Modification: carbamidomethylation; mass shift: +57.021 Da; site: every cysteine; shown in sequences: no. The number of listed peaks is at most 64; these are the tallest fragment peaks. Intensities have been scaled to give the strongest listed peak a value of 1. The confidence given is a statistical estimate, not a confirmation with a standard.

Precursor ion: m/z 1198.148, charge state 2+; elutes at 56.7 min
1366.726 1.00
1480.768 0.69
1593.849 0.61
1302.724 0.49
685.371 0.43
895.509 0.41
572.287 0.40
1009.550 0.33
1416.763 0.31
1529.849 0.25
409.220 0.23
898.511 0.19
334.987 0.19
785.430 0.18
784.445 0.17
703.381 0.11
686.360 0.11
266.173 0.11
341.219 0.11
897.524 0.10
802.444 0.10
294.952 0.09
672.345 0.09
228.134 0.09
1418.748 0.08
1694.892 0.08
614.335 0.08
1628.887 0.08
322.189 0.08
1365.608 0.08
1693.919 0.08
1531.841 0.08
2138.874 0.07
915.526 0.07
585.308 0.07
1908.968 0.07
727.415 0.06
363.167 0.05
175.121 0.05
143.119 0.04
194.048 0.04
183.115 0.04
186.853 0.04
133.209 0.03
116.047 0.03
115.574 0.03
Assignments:
175.121 → y1
322.189 → y2
409.220 → y3
572.287 → y4
685.371 → y5
895.509 → y7
1009.550 → y8
1366.726 → y11
1480.768 → y12
1593.849 → y13
228.134 → b3
341.219 → b4
703.381 → b7
802.444 → b8
915.526 → b9
1302.724 → y11-CH4SO
1416.763 → y12-CH4SO
1529.849 → y13-CH4SO
585.308 → b6-NH3
686.360 → b7-NH3
784.445 → b8-H2O
785.430 → b8-NH3
897.524 → b9-H2O
898.511 → b9-NH3
1693.919 → b16-NH3
143.119 → a2
363.167 → internal FNT
ID: AVGIFNTVINPM[+15.9949]LNPIIYSFR, very high
Share of listed intensity explained: 83%
Backbone bonds with an ion: 13 of 20
Organism: Homo sapiens
Order not fixed by the main ion series: A1-G3, F5-T7, P11-L13, P15-I16

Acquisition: organism=Homo sapiens. Enzyme used for proteolysis: trypsin. Peptide fragmentation: HCD.